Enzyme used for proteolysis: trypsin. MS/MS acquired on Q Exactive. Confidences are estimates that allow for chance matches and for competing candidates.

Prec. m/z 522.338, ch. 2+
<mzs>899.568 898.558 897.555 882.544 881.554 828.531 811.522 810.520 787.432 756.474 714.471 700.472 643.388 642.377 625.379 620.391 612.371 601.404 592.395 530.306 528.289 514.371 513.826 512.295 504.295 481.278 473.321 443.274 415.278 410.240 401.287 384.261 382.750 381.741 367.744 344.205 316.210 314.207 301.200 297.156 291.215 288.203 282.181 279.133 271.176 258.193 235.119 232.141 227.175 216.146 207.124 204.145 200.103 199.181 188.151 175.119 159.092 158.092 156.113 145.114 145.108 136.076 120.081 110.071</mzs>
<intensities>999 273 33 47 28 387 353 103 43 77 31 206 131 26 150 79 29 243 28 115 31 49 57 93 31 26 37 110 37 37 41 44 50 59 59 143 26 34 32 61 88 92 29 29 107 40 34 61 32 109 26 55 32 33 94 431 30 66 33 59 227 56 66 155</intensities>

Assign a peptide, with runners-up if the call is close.
(itraq4)-AQVSLLIR
Certainty: firm, 99%

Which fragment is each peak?
cleaved tag	145.108
y1-NH3	158.092
y1	175.119
a1	188.151
int(LL-CO)	199.181
b1	216.146
int(LL)	227.175
y2-NH3	271.176
y2	288.203
int(SLL)	314.207
a2	316.210
b2	344.205
y3-NH3	384.261
y3	401.287
a3	415.278
b3	443.274
b4-H2O	512.295
precursor-NH3++	513.826
y4	514.371
b4	530.306
y5	601.404
b5-H2O	625.379
b5	643.388
y6	700.472
b6	756.474
y7-H2O	810.520
y7	828.531

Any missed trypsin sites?
No missed sites.

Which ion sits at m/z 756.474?
It is b6 at m/z 756.474: the first 6 residues (AQVSLL), charge 1+.